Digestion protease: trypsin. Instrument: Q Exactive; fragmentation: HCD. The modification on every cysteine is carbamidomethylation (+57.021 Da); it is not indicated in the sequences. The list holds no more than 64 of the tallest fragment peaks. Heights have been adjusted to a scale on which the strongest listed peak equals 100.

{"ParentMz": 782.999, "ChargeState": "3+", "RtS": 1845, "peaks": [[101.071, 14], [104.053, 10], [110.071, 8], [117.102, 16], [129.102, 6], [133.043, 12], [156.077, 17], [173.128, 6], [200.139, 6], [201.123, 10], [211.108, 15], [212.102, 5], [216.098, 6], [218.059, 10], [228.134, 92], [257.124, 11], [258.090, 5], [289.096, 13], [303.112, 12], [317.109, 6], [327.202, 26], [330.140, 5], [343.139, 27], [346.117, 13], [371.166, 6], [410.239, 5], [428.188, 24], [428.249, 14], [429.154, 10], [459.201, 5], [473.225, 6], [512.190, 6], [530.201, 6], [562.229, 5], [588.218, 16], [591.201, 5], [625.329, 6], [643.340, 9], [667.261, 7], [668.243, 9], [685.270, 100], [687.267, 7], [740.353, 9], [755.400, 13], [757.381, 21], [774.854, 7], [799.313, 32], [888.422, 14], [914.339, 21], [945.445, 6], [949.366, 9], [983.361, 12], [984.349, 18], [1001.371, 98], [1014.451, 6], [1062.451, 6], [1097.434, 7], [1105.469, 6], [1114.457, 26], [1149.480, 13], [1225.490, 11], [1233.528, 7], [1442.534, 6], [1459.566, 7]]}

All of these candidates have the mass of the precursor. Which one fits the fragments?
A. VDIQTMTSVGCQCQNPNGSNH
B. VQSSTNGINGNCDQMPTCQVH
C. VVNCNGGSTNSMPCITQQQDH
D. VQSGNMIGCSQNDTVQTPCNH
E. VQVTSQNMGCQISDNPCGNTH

Choose E, VQVTSQNMGCQISDNPCGNTH. Counting the matched b and y ions gives 1 for A, 3 for B, 2 for C, 3 for D and 21 for E.

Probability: 99%
Assignments: {"101.071": "Imm-Q", "104.053": "Imm-M", "110.071": "Imm-H", "133.043": "Imm-C(cam)", "156.077": "y1", "173.128": "internal VT-CO", "200.139": "a2", "201.123": "internal VT", "211.108": "b2-NH3", "212.102": "internal NP", "216.098": "internal SQ", "218.059": "internal GC", "228.134": "b2", "257.124": "y2", "258.090": "internal PC", "289.096": "internal CQ", "303.112": "internal NMG", "317.109": "internal SDN", "327.202": "b3", "330.140": "internal SQN", "343.139": "y6++", "346.117": "internal GCQ", "371.166": "y3", "410.239": "b4-H2O", "428.188": "y4", "428.249": "b4", "429.154": "internal NPCG", "459.201": "internal GCQI", "530.201": "internal PCGNT", "588.218": "y5", "625.329": "b6-H2O", "643.340": "b6", "667.261": "y6-H2O", "668.243": "y6-NH3", "685.270": "y6", "740.353": "b7-NH3", "757.381": "b7", "799.313": "y7", "888.422": "b8", "914.339": "y8", "945.445": "b9", "983.361": "y9-H2O", "984.349": "y9-NH3", "1001.371": "y9", "1097.434": "y10-NH3", "1105.469": "b10", "1114.457": "y10", "1225.490": "y11-NH3", "1233.528": "b11", "1442.534": "y13-NH3", "1459.566": "y13"}